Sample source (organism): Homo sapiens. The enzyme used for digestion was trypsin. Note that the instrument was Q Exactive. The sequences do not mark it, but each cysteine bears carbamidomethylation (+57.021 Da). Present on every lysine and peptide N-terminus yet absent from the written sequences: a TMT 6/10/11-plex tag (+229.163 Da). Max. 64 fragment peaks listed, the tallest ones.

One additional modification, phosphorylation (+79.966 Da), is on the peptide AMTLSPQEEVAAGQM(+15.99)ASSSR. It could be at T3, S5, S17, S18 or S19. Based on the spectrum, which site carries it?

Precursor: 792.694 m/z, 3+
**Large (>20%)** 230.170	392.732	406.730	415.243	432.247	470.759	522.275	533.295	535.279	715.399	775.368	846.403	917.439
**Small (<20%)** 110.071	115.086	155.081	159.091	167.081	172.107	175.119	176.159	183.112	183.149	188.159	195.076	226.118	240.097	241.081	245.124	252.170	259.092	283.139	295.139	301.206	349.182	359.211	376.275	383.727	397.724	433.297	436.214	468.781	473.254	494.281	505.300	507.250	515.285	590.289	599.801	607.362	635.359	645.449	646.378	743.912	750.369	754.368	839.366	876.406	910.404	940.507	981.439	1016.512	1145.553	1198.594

S5 fits b3 at 533.295 and b4 at 646.378; the alternative, T3, fails to. y5 at 507.250, y8 at 839.366 and y9 at 910.404: consistent with S5, not with S17. y5 at 507.250, y8 at 839.366 and y9 at 910.404 can be matched with the modification on S5, but not with it on S18. The modification is assigned to S5: AMTLS(+79.97)PQEEVAAGQM(+15.99)ASSSR.

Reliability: secure, 99%
Peaks accounted for:
y1 +R: 175.119
y3 +SS: 349.182
y4 +S: 436.214
y5 +A: 507.250
y8 +GQM(+15.99): 839.366
y9 +A: 910.404
y10 +A: 981.439
b1 +A: 301.206
b2 +M: 432.247
b3 +T: 533.295
b4 +L: 646.378
y2-NH3: 245.124
y6-CH4SO: 590.289
y8-CH4SO: 775.368
y9-CH4SO: 846.403
y10-CH4SO: 917.439
y11-CH4SO: 1016.512
y12-CH4SO: 1145.553
b3-H2O: 515.285
b5-H3PO4: 715.399
b7-H3PO4: 940.507
b9-H3PO4: 1198.594
a3: 505.300
tag ion: 230.170